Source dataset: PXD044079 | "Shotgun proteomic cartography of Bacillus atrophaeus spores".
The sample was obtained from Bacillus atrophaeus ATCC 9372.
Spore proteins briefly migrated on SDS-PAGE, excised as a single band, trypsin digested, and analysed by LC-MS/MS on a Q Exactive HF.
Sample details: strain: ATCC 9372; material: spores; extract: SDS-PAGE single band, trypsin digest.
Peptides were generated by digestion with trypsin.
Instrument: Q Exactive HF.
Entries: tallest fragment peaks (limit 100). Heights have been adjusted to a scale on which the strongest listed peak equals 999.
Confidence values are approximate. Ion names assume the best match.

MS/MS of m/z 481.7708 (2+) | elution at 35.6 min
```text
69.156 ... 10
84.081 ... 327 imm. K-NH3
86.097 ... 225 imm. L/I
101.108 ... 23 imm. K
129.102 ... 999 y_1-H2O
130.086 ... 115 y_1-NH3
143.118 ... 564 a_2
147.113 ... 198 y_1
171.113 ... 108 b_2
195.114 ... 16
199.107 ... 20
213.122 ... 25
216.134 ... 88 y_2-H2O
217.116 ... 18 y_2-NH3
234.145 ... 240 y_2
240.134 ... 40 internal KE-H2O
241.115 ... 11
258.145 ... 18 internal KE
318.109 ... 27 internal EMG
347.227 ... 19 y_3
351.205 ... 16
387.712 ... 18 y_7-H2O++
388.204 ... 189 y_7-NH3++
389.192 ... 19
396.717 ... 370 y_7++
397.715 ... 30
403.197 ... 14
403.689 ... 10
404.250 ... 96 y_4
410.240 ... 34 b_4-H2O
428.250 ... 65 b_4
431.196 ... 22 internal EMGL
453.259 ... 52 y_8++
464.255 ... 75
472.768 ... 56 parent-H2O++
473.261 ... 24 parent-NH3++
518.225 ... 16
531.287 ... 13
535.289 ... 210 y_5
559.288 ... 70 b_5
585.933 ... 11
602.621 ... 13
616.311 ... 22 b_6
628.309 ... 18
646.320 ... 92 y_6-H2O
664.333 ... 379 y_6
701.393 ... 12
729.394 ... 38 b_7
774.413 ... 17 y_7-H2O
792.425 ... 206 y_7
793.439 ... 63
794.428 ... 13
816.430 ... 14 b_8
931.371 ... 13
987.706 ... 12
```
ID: GLKEMGLSK, high, 99%
Formula: C41H75N11O13S
Theoretical neutral mass: 961.5267 Da
Backbone bonds with an ion: 8 of 8
Source protein: Oligopeptide ABC transporter (Binding lipoprotein) (BATR1942_03350, A0ABM5LUU7)
Protein positions: 376-384
Protein's organism: Bacillus atrophaeus